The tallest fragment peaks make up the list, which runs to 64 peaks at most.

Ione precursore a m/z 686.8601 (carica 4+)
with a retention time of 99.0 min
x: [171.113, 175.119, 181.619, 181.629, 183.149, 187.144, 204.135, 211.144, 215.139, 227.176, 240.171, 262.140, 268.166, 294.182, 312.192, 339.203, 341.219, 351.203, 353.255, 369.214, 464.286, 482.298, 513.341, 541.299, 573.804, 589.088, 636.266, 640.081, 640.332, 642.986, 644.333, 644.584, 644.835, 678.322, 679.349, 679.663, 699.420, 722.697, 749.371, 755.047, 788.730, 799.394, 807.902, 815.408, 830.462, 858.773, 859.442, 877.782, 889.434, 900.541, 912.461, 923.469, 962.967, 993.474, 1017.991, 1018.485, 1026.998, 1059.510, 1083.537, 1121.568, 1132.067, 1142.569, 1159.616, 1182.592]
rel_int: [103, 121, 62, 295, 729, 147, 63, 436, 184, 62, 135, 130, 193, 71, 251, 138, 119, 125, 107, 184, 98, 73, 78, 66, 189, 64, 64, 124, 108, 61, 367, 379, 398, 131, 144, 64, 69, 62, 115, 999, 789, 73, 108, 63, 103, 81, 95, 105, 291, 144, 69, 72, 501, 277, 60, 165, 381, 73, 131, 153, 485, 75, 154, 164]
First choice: IGPITPLQFYQEHVKPLFNMEDK
Confidence: high
Explained intensity: 73%; Bonds covered: 15 of 22; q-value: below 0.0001; Neutral mass: 2743.411 Da
Fragment matches:
171.11 → b2
183.15 → int. PI-CO
211.14 → int. PI
240.17 → a3
262.14 → y2
268.17 → b3
294.18 → int. PIT-H2O
312.19 → int. PIT
339.20 → int. PLQ
369.21 → int. GPIT
464.29 → b5-H2O
482.30 → b5
636.27 → y5
644.33 → y21++++
644.58 → y21++++ iso1
644.84 → y21++++ iso2
679.35 → y11++
722.70 → y17+++
755.05 → y18+++
788.73 → y19+++
799.39 → y13-NH3++
807.90 → y13++
858.77 → y21+++
877.78 → y22+++
889.43 → y14++
962.97 → y15++
993.47 → y8
1017.99 → y16-H2O++
1018.49 → y16-NH3++
1027.00 → y16++
1083.54 → y17++
1121.57 → y9
1132.07 → y18++
1182.59 → y19++
Likely interfering peptide: TLTDIMWPVIGK, charge 2, m/z 687.38; its peaks: y2 204.14, b2 215.14, y5 513.34, y6 699.42, y7 830.46, y10 1159.62

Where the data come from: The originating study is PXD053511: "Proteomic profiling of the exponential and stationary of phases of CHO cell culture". The biological source of the sample is Cricetulus griseus. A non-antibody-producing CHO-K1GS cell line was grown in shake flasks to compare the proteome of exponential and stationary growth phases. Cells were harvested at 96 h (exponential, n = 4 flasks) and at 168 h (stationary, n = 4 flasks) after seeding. Sample details: strain: CHO-K1GS (non-antibody producing); material: cell pellet; medium: CD FortiCHO with 4 mM L-glutamine; treatment: cycloheximide before harvest; dose: 100 µg/ml for 5 min; time: 96 h (exponential phase). Protease: trypsin. Spectra from Orbitrap Eclipse, fragmentation method HCD.